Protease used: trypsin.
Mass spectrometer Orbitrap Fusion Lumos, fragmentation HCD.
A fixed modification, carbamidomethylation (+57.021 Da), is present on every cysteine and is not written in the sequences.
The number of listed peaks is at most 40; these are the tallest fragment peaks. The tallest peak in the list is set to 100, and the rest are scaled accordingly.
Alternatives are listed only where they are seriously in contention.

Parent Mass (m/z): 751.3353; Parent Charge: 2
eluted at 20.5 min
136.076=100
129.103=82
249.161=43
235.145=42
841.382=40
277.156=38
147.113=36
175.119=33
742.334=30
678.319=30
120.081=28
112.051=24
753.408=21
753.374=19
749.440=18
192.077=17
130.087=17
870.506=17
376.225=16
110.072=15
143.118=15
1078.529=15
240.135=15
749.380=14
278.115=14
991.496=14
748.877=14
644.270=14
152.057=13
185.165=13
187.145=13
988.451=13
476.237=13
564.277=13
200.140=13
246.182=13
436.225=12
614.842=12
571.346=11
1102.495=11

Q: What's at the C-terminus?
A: It is arginine (R).

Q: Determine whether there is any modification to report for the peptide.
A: No.

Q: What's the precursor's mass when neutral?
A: The m/z less the proton mass (1.00728), all multiplied by 2, is 1500.656 Da.

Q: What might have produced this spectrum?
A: QGVDNFYNSSSQR
P(correct): 0.99

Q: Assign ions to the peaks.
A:
m/z 175.119: y1
m/z 564.277: y5
m/z 678.319: y6
m/z 841.382: y7
m/z 988.451: y8
m/z 1102.495: y9
m/z 644.270: b6-NH3
m/z 742.334: precursor-H2O++
m/z 120.081: imm. F
m/z 136.076: imm. Y

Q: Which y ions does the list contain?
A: y1, y5, y6, y7, y8 and y9.

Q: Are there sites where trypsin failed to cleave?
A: Zero.